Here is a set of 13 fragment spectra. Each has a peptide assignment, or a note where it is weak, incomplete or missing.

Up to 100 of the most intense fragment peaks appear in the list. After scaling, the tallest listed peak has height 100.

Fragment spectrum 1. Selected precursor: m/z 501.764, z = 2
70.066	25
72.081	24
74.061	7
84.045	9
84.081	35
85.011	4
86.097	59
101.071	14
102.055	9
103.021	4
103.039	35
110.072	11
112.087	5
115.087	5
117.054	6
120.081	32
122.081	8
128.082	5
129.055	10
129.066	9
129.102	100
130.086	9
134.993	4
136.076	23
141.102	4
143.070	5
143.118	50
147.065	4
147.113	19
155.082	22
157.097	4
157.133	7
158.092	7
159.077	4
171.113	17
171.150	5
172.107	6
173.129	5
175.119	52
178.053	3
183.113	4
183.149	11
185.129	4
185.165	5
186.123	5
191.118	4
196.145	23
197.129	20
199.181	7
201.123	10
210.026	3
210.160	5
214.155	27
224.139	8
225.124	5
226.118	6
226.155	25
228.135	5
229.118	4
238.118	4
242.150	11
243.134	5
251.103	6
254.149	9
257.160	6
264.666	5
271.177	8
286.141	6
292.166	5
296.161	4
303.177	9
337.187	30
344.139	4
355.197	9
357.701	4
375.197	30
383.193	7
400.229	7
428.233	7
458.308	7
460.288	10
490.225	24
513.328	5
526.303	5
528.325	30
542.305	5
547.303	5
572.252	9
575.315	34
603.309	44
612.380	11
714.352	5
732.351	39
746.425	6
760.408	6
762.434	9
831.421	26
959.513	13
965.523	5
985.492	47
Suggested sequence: [Carbamyl]-KVELDAER, probability 0.90
Mods: carbamylation on the N-terminus | Calculated monoisotopic mass: 1001.5142 Da | Matched intensity: 29% | Source protein: Suppressor protein STM1 (STM1, P39015) | Protein positions: 171-178
Peak annotations: 175.119 (y1), 375.197 (y3), 490.225 (y4), 603.309 (y5), 732.351 (y6), 831.421 (y7), 172.107 (b1), 271.177 (b2), 257.160 (b4^2+), 158.092 (y1-NH3), 714.352 (y6-H2O), 254.149 (b2-NH3), 383.193 (b3-NH3), 72.081 (Imm-V), 84.045 (Imm-E-H2O), 84.081 (Imm-K-NH3), 86.097 (Imm-L/I), 102.055 (Imm-E), 112.087 (Imm-R-NH3)

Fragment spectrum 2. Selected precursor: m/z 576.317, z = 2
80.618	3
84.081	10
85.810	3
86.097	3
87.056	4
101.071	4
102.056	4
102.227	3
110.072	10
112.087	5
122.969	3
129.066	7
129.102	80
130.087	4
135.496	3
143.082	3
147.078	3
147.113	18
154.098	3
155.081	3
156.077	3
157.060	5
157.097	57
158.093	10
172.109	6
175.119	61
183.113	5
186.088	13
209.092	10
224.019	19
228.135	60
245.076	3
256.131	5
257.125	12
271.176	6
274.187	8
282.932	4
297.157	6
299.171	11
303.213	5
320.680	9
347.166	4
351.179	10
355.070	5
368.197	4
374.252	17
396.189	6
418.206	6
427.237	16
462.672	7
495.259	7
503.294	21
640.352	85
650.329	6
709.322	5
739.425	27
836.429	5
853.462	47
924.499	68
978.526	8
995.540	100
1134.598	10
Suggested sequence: GVAANVHEAKR, probability 0.99
Mods: none | Calculated monoisotopic mass: 1150.6207 Da | Matched intensity: 81% | Source protein: Protein SCP160 (SCP160, P06105) | Protein positions: 158-168
Peak annotations: 175.119 (y1), 303.213 (y2), 374.252 (y3), 503.294 (y4), 640.352 (y5), 320.680 (y5^2+), 739.425 (y6), 853.462 (y7), 427.237 (y7^2+), 924.499 (y8), 995.540 (y9), 157.097 (b2), 228.135 (b3), 299.171 (b4), 158.093 (y1-NH3), 836.429 (y7-NH3), 396.189 (b5-NH3), 495.259 (b6-NH3), 129.102 (a2), 271.176 (a4), 143.082 (int. AA), 186.088 (int. AN), 257.125 (int. AAN), 351.179 (int. NVH), 84.081 (Imm-K-NH3), 87.056 (Imm-N), 102.056 (Imm-E), 110.072 (Imm-H), 112.087 (Imm-R-NH3)

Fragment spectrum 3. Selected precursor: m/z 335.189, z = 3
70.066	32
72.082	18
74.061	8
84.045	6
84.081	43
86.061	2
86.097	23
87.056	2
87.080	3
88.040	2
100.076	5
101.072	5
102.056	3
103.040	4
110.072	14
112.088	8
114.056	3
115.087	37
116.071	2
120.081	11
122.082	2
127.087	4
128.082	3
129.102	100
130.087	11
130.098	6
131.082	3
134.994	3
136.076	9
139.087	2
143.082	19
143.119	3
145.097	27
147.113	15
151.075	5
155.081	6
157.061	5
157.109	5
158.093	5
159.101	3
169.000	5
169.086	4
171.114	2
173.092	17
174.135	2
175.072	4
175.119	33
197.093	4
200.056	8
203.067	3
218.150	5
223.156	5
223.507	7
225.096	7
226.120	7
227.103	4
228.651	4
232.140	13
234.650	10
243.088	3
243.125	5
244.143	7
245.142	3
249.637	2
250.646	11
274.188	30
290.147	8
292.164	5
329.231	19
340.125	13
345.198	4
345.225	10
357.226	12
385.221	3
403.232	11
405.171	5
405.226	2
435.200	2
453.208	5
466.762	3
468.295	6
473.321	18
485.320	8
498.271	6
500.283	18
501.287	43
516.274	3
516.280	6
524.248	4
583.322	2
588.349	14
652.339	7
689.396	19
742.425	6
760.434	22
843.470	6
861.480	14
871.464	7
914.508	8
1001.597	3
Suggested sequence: AATATDKIGR, probability 0.99
Mods: none | Calculated monoisotopic mass: 1002.5458 Da | Matched intensity: 33% | Source protein: Fatty acid synthase subunit alpha (FAS2, P19097) | Protein positions: 1407-1416
Peak annotations: 175.119 (y1), 232.140 (y2), 345.225 (y3), 473.321 (y4), 588.349 (y5), 689.396 (y6), 345.198 (y6^2+), 760.434 (y7), 861.480 (y8), 466.762 (y9^2+), 143.082 (b2), 157.109 (y1-H2O), 158.093 (y1-NH3), 228.651 (y4-NH3^2+), 742.425 (y7-H2O), 843.470 (y8-H2O), 914.508 (y9-H2O), 226.120 (b3-H2O), 115.087 (a2), 74.061 (Imm-T), 84.081 (Imm-K-NH3), 86.097 (Imm-L/I), 88.040 (Imm-D), 112.088 (Imm-R-NH3)

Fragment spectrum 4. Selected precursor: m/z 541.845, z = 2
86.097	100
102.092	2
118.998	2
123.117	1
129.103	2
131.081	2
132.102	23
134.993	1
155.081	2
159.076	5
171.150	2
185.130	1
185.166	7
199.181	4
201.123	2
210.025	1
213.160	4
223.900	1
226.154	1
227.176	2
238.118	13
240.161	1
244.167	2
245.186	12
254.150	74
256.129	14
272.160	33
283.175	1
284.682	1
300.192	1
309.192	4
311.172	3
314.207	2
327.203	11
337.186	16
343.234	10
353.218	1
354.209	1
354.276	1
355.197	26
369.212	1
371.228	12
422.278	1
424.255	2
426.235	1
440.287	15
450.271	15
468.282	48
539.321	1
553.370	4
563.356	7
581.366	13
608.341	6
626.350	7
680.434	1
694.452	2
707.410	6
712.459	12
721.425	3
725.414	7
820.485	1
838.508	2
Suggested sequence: ASLVPGTVLIL, probability 0.99
Mods: none | Calculated monoisotopic mass: 1081.6747 Da | Matched intensity: 86%
Peak annotations: 132.102 (y1), 245.186 (y2), 712.459 (y7), 159.076 (b2), 272.160 (b3), 371.228 (b4), 468.282 (b5), 626.350 (b7), 725.414 (b8), 838.508 (b9), 227.176 (y2-H2O), 694.452 (y7-H2O), 254.150 (b3-H2O), 353.218 (b4-H2O), 450.271 (b5-H2O), 608.341 (b7-H2O), 707.410 (b8-H2O), 820.485 (b9-H2O), 131.081 (a2), 244.167 (a3), 343.234 (a4), 440.287 (a5), 155.081 (int. PG), 185.166 (int. LV-CO), 201.123 (int. SL), 213.160 (int. LV), 238.118 (int. PGT-H2O), 256.129 (int. PGT), 300.192 (int. SLV), 314.207 (int. TVL), 355.197 (int. VPGT), 581.366 (int. PGTVLI), 86.097 (Imm-L/I)

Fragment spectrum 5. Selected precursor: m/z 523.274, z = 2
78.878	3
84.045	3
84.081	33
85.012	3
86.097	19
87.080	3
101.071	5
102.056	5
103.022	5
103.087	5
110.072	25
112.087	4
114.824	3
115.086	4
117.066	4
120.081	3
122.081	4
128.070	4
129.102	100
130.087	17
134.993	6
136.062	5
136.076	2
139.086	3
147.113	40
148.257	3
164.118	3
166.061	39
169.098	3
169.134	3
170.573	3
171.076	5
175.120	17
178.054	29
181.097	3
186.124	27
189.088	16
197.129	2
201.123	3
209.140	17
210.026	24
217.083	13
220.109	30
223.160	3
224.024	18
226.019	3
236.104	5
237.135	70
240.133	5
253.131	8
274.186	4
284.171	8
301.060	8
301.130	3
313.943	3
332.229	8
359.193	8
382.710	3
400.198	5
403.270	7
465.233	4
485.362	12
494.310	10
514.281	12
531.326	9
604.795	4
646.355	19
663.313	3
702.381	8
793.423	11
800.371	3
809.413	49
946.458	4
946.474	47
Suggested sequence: no confident match

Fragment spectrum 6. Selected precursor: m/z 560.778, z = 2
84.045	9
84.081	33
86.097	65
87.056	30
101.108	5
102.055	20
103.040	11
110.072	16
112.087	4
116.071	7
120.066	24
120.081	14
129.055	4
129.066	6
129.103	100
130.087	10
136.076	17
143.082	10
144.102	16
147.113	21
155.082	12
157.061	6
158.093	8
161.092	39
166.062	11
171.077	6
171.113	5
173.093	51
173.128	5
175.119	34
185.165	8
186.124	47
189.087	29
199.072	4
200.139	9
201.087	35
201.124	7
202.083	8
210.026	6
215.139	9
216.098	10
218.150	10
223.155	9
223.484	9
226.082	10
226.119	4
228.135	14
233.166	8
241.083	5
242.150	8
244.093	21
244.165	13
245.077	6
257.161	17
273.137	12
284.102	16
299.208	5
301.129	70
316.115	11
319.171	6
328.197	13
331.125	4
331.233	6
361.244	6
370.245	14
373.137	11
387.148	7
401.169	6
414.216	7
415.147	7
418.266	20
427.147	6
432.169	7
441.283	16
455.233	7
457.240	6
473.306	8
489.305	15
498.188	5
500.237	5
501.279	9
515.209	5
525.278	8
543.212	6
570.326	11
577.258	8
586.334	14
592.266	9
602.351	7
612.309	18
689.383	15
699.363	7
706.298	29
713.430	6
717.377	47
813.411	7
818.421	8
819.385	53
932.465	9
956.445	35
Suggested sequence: TSNEEAAGKIT, probability 0.99
Mods: none | Calculated monoisotopic mass: 1119.5408 Da | Matched intensity: 24% | Source protein: Polyadenylate-binding protein, cytoplasmic and nuclear (PAB1, P04147) | Protein positions: 521-531
Peak annotations: 120.066 (y1), 361.244 (y3), 418.266 (y4), 489.305 (y5), 689.383 (y7), 818.421 (y8), 932.465 (y9), 189.087 (b2), 432.169 (b4), 102.055 (y1-H2O), 215.139 (y2-H2O), 171.077 (b2-H2O), 415.147 (b4-NH3), 543.212 (b5-H2O), 161.092 (a2), 84.045 (Imm-E-H2O), 84.081 (Imm-K-NH3), 86.097 (Imm-L/I), 87.056 (Imm-N), 101.108 (Imm-K)

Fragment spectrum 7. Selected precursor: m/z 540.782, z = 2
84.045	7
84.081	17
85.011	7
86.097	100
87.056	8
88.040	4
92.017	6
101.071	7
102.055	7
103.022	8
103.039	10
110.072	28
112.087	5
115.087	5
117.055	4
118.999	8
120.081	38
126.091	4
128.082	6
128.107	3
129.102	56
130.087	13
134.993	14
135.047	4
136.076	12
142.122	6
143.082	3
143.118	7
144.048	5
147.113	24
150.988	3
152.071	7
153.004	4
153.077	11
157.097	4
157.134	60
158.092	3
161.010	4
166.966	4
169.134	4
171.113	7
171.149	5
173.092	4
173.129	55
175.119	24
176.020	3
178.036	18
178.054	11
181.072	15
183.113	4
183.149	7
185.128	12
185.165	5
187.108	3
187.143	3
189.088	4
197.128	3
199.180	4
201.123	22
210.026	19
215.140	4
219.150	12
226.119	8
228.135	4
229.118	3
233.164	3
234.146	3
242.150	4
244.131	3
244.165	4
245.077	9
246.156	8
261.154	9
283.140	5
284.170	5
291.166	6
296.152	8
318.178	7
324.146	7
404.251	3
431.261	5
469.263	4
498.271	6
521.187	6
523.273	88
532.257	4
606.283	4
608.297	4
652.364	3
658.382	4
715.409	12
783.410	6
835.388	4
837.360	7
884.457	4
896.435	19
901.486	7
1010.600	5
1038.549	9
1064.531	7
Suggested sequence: AIDEFTLGSK, probability 0.75; or something else, probability 0.25
Peak annotations: 147.113 (y1), 234.146 (y2), 291.166 (y3), 404.251 (y4), 652.364 (y6), 896.435 (y8), 185.128 (b2), 129.102 (y1-H2O), 130.087 (y1-NH3), 157.134 (a2), 84.045 (Imm-E-H2O), 84.081 (Imm-K-NH3), 86.097 (Imm-L/I), 88.040 (Imm-D), 102.055 (Imm-E), 120.081 (Imm-F)

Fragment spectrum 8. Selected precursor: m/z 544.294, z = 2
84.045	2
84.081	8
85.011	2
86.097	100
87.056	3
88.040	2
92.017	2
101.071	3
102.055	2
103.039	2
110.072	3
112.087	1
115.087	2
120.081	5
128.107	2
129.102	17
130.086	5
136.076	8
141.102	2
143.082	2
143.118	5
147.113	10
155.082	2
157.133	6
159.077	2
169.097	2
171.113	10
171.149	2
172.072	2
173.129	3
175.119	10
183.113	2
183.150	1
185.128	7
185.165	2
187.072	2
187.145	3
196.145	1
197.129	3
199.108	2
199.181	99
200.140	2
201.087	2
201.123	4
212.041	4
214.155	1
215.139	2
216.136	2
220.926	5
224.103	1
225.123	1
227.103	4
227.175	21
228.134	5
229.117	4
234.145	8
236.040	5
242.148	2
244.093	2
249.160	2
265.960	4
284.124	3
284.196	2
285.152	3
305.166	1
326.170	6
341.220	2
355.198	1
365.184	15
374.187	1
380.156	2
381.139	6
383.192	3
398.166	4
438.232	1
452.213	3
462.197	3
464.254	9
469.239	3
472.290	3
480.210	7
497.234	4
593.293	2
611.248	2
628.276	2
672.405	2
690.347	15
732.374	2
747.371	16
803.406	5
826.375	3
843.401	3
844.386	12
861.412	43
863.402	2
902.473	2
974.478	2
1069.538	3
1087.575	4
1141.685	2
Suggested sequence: LINGPEVMSK, probability 0.99
Mods: none | Calculated monoisotopic mass: 1086.5743 Da | Matched intensity: 69% | Source protein: Cell division control protein 48 (CDC48, P25694) | Protein positions: 278-287
Peak annotations: 147.113 (y1), 234.145 (y2), 365.184 (y3), 464.254 (y4), 593.293 (y5), 690.347 (y6), 747.371 (y7), 374.187 (y7^2+), 861.412 (y8), 227.175 (b2), 341.220 (b3), 129.102 (y1-H2O), 130.086 (y1-NH3), 216.136 (y2-H2O), 843.401 (y8-H2O), 844.386 (y8-NH3), 199.181 (a2), 1087.575 (precursor), 155.082 (int. GP), 172.072 (int. NG), 199.108 (int. PE-CO), 200.140 (int. IN-CO), 201.123 (int. EV-CO), 227.103 (int. PE), 228.134 (int. IN), 229.117 (int. EV), 284.124 (int. GPE), 326.170 (int. PEV), 383.192 (int. GPEV), 398.166 (int. NGPE), 84.045 (Imm-E-H2O), 84.081 (Imm-K-NH3), 86.097 (Imm-L/I), 87.056 (Imm-N), 102.055 (Imm-E)

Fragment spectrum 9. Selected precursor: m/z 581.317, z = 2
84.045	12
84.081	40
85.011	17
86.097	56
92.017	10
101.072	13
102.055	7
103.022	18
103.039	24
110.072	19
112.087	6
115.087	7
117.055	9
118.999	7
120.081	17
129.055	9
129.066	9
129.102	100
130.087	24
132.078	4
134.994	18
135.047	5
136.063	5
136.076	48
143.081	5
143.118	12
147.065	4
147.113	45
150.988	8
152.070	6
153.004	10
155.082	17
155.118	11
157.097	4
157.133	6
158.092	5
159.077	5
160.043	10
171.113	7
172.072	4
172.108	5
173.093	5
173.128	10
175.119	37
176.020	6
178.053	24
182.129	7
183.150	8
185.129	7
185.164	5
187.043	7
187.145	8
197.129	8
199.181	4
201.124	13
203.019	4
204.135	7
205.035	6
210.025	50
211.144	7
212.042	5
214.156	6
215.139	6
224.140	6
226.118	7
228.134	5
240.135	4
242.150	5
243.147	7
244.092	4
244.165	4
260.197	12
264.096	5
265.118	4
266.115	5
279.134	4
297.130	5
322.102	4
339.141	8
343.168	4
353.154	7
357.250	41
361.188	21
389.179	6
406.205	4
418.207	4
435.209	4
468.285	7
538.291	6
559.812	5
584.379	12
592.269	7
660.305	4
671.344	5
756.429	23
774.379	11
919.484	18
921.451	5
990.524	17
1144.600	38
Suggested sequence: [Carbamyl]-KAYGDVQPLK, probability 0.90
Mods: carbamylation on the N-terminus | Calculated monoisotopic mass: 1160.6190 Da | Matched intensity: 41% | Source protein: Adenosylhomocysteinase (SAH1, P39954) | Protein positions: 38-47
Peak annotations: 147.113 (y1), 260.197 (y2), 357.250 (y3), 584.379 (y5), 756.429 (y7), 919.484 (y8), 990.524 (y9), 172.108 (b1), 243.147 (b2), 406.205 (b3), 129.102 (y1-H2O), 130.087 (y1-NH3), 468.285 (y4-NH3), 226.118 (b2-NH3), 389.179 (b3-NH3), 660.305 (b6-NH3), 84.045 (Imm-Q-NH3), 84.081 (Imm-K-NH3), 86.097 (Imm-L/I), 101.072 (Imm-Q), 136.076 (Imm-Y)

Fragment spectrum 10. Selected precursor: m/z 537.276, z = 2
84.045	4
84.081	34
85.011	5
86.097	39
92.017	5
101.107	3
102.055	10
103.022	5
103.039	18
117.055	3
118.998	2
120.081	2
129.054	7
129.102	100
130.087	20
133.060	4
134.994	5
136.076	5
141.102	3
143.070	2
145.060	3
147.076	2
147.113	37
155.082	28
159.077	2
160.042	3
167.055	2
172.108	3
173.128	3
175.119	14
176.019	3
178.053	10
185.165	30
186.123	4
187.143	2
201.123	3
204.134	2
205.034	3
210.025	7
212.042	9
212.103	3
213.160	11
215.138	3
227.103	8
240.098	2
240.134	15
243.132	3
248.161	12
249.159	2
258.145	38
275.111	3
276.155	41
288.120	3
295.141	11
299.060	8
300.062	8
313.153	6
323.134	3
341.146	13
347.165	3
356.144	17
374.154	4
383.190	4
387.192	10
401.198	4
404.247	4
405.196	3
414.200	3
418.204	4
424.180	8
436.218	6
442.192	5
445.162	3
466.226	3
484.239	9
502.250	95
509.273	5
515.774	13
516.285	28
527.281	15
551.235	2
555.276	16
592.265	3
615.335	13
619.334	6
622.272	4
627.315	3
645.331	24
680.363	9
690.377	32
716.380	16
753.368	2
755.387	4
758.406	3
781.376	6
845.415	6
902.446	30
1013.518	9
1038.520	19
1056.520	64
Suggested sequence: [Carbamyl]-KGETLPEEK, probability 0.90
Mods: carbamylation on the N-terminus | Calculated monoisotopic mass: 1072.5401 Da | Matched intensity: 48% | Source protein: Lysine--tRNA ligase, cytoplasmic (KRS1, P15180) | Protein positions: 115-123
Peak annotations: 147.113 (y1), 276.155 (y2), 405.196 (y3), 502.250 (y4), 615.335 (y5), 716.380 (y6), 902.446 (y8), 172.108 (b1), 129.102 (y1-H2O), 130.087 (y1-NH3), 258.145 (y2-H2O), 484.239 (y4-H2O), 212.103 (b2-NH3), 341.146 (b3-NH3), 442.192 (b4-NH3), 555.276 (b5-NH3), 781.376 (b7-NH3), 288.120 (int. GET), 356.144 (int. PEE), 84.045 (Imm-E-H2O), 84.081 (Imm-K-NH3), 86.097 (Imm-L/I), 101.107 (Imm-K), 102.055 (Imm-E)

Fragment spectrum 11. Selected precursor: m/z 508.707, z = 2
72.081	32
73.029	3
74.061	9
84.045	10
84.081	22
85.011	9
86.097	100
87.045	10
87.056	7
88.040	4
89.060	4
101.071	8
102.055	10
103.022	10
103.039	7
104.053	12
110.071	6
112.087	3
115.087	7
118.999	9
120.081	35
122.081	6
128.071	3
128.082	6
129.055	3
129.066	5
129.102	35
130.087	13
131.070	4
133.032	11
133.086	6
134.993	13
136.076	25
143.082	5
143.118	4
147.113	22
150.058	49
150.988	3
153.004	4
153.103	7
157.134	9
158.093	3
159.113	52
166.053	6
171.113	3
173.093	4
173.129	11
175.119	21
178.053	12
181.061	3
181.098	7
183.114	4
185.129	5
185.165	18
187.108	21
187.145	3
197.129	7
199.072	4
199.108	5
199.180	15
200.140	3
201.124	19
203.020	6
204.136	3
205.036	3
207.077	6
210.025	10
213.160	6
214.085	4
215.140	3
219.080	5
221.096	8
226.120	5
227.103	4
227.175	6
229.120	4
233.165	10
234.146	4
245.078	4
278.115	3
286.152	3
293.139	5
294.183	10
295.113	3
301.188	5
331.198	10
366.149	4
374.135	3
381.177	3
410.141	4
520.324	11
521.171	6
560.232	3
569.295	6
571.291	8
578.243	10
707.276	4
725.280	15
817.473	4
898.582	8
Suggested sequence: SVEDFM[Oxidation]AAM, probability 0.70; or something else, probability 0.30
Peak annotations: 150.058 (y1), 221.096 (y2), 187.108 (b2), 578.243 (b5), 725.280 (b6), 560.232 (b5-H2O), 707.276 (b6-H2O), 159.113 (a2), 366.149 (int. FM[Oxidation]A), 410.141 (int. DFM[Oxidation]), 72.081 (Imm-V), 84.045 (Imm-E-H2O), 88.040 (Imm-D), 102.055 (Imm-E), 104.053 (Imm-M), 120.081 (Imm-F)

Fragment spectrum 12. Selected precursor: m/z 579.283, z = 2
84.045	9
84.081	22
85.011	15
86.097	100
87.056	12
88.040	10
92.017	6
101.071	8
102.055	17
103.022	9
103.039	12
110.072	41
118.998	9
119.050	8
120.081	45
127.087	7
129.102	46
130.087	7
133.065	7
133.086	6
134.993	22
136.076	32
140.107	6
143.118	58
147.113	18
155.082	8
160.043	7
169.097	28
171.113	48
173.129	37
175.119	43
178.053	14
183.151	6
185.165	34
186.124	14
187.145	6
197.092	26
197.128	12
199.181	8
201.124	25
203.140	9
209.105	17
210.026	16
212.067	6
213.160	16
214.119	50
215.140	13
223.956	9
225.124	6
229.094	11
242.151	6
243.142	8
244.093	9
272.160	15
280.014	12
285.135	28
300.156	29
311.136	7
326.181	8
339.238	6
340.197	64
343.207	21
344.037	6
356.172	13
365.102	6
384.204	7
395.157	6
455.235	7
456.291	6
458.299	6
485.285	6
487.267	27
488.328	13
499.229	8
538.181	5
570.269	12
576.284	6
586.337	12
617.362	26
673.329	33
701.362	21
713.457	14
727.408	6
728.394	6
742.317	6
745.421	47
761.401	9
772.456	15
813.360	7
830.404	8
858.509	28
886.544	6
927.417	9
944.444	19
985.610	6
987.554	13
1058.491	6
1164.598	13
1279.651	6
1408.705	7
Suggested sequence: VNNEDVFHAL, probability 0.99
Mods: none | Calculated monoisotopic mass: 1156.5513 Da | Matched intensity: 32% | Source protein: Amidophosphoribosyltransferase (ADE4, P04046) | Protein positions: 151-160
Peak annotations: 203.140 (y2), 340.197 (y3), 487.267 (y4), 586.337 (y5), 701.362 (y6), 830.404 (y7), 944.444 (y8), 1058.491 (y9), 214.119 (b2), 927.417 (y8-NH3), 197.092 (b2-NH3), 311.136 (b3-NH3), 186.124 (a2), 356.172 (int. FHA), 384.204 (int. VFH), 499.229 (int. DVFH), 84.045 (Imm-E-H2O), 86.097 (Imm-L/I), 87.056 (Imm-N), 88.040 (Imm-D), 102.055 (Imm-E), 110.072 (Imm-H), 120.081 (Imm-F)

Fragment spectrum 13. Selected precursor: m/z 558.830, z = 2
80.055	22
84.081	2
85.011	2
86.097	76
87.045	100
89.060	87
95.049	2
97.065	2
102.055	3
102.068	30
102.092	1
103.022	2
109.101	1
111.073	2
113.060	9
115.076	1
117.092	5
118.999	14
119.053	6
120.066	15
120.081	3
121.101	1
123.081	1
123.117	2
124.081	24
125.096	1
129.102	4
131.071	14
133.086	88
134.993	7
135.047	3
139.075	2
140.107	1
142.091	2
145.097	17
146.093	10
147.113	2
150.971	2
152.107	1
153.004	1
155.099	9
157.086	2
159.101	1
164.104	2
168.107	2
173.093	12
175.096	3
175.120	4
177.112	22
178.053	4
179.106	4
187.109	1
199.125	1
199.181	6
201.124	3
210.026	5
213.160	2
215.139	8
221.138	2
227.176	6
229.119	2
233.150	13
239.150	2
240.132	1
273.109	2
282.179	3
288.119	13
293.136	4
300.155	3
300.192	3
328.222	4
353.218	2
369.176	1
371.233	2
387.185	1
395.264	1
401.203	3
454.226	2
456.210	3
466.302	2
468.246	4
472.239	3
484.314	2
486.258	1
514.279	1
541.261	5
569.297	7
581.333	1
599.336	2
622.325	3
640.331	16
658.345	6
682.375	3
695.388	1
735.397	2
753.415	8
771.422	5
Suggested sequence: TADLASVLLLT, probability 0.99
Mods: none | Calculated monoisotopic mass: 1115.6438 Da | Matched intensity: 27% | Source protein: Multifunctional protein URA2 (URA2, P07259) | Protein positions: 1635-1645
Peak annotations: 120.066 (y1), 233.150 (y2), 173.093 (b2), 288.119 (b3), 401.203 (b4), 472.239 (b5), 658.345 (b7), 771.422 (b8), 102.055 (y1-H2O), 215.139 (y2-H2O), 328.222 (y3-H2O), 454.226 (b5-H2O), 541.261 (b6-H2O), 640.331 (b7-H2O), 753.415 (b8-H2O), 145.097 (a2), 282.179 (int. SVL-H2O), 300.155 (int. ADL), 300.192 (int. SVL), 387.185 (int. DLAS), 86.097 (Imm-L/I)

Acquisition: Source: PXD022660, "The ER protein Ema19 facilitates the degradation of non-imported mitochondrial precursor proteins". Organisms in this study: Chlamydomonas reinhardtii and Saccharomyces cerevisiae. Proteins were cut into peptides with trypsin. Spectrometer: Q Exactive HF. Multiply charged fragments may be listed at their singly charged m/z, since the data were charge-deconvoluted.